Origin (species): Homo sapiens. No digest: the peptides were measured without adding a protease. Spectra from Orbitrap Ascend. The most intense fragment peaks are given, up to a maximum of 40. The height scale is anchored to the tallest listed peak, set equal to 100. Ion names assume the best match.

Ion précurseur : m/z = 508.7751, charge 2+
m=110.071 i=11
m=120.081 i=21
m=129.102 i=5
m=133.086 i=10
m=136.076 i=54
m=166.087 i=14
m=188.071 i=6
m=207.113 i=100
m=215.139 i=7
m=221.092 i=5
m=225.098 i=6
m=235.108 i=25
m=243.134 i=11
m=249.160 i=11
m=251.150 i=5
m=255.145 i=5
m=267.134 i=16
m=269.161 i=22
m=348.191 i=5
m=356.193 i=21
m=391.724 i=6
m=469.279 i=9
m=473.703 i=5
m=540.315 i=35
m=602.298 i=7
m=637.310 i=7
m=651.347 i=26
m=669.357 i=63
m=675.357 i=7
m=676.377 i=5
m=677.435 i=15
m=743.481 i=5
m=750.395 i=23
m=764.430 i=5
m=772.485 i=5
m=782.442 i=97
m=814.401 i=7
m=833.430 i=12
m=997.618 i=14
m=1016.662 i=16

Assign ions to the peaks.
269.161	y2 +HL
356.193	y3 +S
469.279	y4 +L
540.315	y5 +A
669.357	y6 +E
782.442	y7 +L
391.724	y7^2+
235.108	b2 +AY
348.191	b3 +L
251.150	y2-18
651.347	y6-18
764.430	y7-18
207.113	a2
215.139	internal-LE-28
225.098	internal-SH
243.134	internal-LE
110.071	imm(H)
136.076	imm(Y)

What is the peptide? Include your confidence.
AYLEALSHL
Match probability: 99%
Runners-up: nothing close

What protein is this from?
Phosphatidylinositol 4,5-bisphosphate 3-kinase catalytic subunit delta isoform (PIK3CD, O00329), residues 723 to 731.

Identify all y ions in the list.
y2, y3, y4, y5, y6 and y7.

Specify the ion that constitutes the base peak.
Identity of m/z 207.113: a2 - the first 2 residues (AY), charge 1+, minus CO.